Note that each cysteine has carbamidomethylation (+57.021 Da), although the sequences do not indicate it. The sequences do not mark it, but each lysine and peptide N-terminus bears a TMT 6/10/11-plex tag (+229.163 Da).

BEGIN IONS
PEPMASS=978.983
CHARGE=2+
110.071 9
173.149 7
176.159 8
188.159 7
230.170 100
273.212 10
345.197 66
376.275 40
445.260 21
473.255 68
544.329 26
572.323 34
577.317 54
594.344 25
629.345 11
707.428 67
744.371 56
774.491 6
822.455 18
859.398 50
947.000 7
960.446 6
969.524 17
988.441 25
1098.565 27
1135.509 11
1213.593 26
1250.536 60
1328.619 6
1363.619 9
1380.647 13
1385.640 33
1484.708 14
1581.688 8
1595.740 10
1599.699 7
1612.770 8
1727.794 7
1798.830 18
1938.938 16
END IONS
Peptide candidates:
#1 DQVGDDEFDLW(diox)K | strong, 90%
PTMs: dioxidation on W11; Molecular formula: C81[13C]8H131N17[15N]2O30; Cleavages seen: 11 of 11; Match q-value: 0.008
Ion assignments: 230.170 (intact tag); 345.197 (b(1)); 376.275 (y(1)); 445.260 (a(2)); 473.255 (b(2)); 544.329 (a(3)); 572.323 (b(3)); 577.317 (y(2)-17); 594.344 (y(2)); 629.345 (b(4)); 707.428 (y(3)); 744.371 (b(5)); 822.455 (y(4)); 859.398 (b(6)); 960.446 (a(7)); 969.524 (y(5)); 988.441 (b(7)); 1098.565 (y(6)); 1135.509 (b(8)); 1213.593 (y(7)); 1250.536 (b(9)); 1328.619 (y(8)); 1363.619 (b(10)); 1385.640 (y(9)); 1484.708 (y(10)); 1581.688 (b(11)); 1595.740 (y(11)-17); 1612.770 (y(11))

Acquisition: The material is from Staphylococcus aureus. Sample conditions: tmt mix: ticagrelor doses and temperatures (2D thermal proteome profiling). The peptides come from proteins digested with trypsin. The spectra were recorded on Q Exactive.